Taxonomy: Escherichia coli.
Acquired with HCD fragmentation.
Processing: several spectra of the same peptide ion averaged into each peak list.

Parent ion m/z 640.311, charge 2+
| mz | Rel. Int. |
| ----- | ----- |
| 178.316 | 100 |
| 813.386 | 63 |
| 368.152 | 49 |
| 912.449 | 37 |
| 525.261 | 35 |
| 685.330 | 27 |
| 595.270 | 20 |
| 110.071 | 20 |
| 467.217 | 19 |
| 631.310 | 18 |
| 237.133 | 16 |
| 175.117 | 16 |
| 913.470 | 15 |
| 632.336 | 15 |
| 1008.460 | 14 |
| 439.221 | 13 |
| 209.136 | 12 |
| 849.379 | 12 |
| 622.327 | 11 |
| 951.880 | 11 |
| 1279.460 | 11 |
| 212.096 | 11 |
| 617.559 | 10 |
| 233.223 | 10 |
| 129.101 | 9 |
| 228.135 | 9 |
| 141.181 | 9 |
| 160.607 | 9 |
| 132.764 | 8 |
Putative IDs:
1. TEHVQHTGSQR (very strong, 99%)
Modifications: none
Theoretical neutral mass: 1278.6065 Da
Explained intensity: 58%
Cleavages seen: 5 of 10
From protein: Glutamate synthase [NADPH] large chain (gltB, P09831)
Residues: 1432-1442
Organism: Escherichia coli
Residues whose order the peaks leave open: T1-E2, H6-Q10
Explained peaks:
Imm-H: 110.071
y1: 175.117
HV-CO internal: 209.136
VQ internal: 228.135
HV internal: 237.133
b3: 368.152
a4: 439.221
b4: 467.217
y9 2+: 525.261
b5: 595.270
precursor-H2O 2+: 631.310
y6: 685.330
y7: 813.386
y8: 912.449